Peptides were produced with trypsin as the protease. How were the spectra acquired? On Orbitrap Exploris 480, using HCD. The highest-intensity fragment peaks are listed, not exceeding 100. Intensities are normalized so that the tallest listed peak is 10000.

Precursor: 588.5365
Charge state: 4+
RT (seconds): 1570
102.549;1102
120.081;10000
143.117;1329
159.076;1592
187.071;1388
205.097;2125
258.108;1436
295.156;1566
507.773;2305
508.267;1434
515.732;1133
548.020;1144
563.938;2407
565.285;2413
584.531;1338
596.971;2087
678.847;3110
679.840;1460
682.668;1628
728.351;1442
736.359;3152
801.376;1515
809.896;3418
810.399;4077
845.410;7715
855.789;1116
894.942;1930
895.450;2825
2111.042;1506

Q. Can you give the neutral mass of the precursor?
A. 2350.117 Da, from (m/z − 1.00728) × 4.

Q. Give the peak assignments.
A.
  295.156 y_4++
  507.773 y_8++
  565.285 y_9++ +D
  678.847 y_11++ +NI
  736.359 y_12++ +D
  809.896 y_13++ +F
  845.410 y_14++ +A
  563.938 y_14+++
  894.942 y_15++ +V
  596.971 y_15+++
  682.668 y_18+++ +GEA
  205.097 b_2+ +FG
  801.376 y_13-NH3++
  159.076 int GT
  187.071 int GE
  258.108 int GEA
  120.081 Imm-F
  810.399 y_13++ M+1
  895.450 y_15++ M+1

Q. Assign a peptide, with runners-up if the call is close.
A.
- FGTGEAVAFDNIDKAPEERER (prob. 99%)

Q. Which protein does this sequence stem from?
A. Elongation factor Tu (tuf, A0A2A5TGZ6), residues 40 to 60.

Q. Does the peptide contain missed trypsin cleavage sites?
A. Missed after K14 and R19; count 2.

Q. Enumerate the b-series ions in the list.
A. b2.

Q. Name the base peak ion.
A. It is Imm-F at m/z 120.081: the immonium ion of phenylalanine.